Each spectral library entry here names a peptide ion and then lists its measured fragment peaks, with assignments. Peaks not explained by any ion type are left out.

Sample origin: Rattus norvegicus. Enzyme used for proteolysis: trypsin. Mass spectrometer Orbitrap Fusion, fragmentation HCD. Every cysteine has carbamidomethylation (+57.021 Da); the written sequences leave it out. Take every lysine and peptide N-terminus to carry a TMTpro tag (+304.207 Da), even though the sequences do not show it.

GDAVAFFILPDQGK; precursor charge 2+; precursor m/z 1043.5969
* m/z=120.081 abundance=13 id=Imm-F
* m/z=305.214 abundance=15 id=cleaved tag
* m/z=341.145 abundance=5 id=int PDQ
* m/z=362.236 abundance=10 id=b1
* m/z=366.181 abundance=6 id=int AFF
* m/z=451.320 abundance=34 id=y1
* m/z=477.263 abundance=100 id=b2
* m/z=508.341 abundance=32 id=y2
* m/z=520.305 abundance=12 id=a3
* m/z=548.300 abundance=81 id=b3
* m/z=618.391 abundance=9 id=y3-18
* m/z=619.373 abundance=55 id=y3-17
* m/z=636.400 abundance=37 id=y3
* m/z=647.368 abundance=93 id=b4
* m/z=690.411 abundance=5 id=a5
* m/z=718.405 abundance=96 id=b5
* m/z=751.427 abundance=10 id=y4
* m/z=830.470 abundance=5 id=y5-18
* m/z=837.479 abundance=15 id=a6
* m/z=848.480 abundance=89 id=y5
* m/z=865.474 abundance=68 id=b6
* m/z=961.563 abundance=18 id=y6
* m/z=984.547 abundance=17 id=a7
* m/z=1012.542 abundance=60 id=b7
* m/z=1074.647 abundance=5 id=y7
* m/z=1097.633 abundance=5 id=a8
* m/z=1125.625 abundance=27 id=b8
* m/z=1238.709 abundance=6 id=b9
Confidence: firm, 99%

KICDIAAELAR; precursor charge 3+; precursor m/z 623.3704
* m/z=158.092 abundance=18 id=y1-17
* m/z=175.119 abundance=72 id=y1
* m/z=229.129 abundance=13 id=y2-17
* m/z=305.214 abundance=32 id=cleaved tag
* m/z=342.213 abundance=12 id=y3-17
* m/z=359.240 abundance=36 id=y3
* m/z=488.282 abundance=11 id=y4
* m/z=563.333 abundance=24 id=b4(2+)
* m/z=619.875 abundance=12 id=b5(2+)
* m/z=630.357 abundance=11 id=y6
* m/z=743.441 abundance=100 id=y7
* m/z=858.468 abundance=16 id=y8
* m/z=1018.499 abundance=14 id=y9
* m/z=1131.581 abundance=30 id=y10
Confidence: firm, 99%

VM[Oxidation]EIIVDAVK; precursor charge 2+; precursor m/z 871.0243
* m/z=305.214 abundance=46 id=cleaved tag
* m/z=376.287 abundance=52 id=a1
* m/z=404.282 abundance=74 id=b1
* m/z=451.319 abundance=100 id=y1
* m/z=487.319 abundance=15 id=b2-64
* m/z=550.388 abundance=25 id=y2
* m/z=616.362 abundance=51 id=b3-64
* m/z=621.425 abundance=50 id=y3
* m/z=680.360 abundance=17 id=b3
* m/z=729.446 abundance=32 id=b4-64
* m/z=736.452 abundance=26 id=y4
* m/z=793.445 abundance=19 id=b4
* m/z=835.518 abundance=13 id=y5
* m/z=839.025 abundance=19 id=precursor-64(2+)
* m/z=842.530 abundance=31 id=b5-64
* m/z=906.526 abundance=13 id=b5
* m/z=941.595 abundance=15 id=b6-64
* m/z=948.601 abundance=11 id=y6
* m/z=1056.623 abundance=23 id=b7-64
* m/z=1127.659 abundance=13 id=b8-64
Confidence: firm, 99%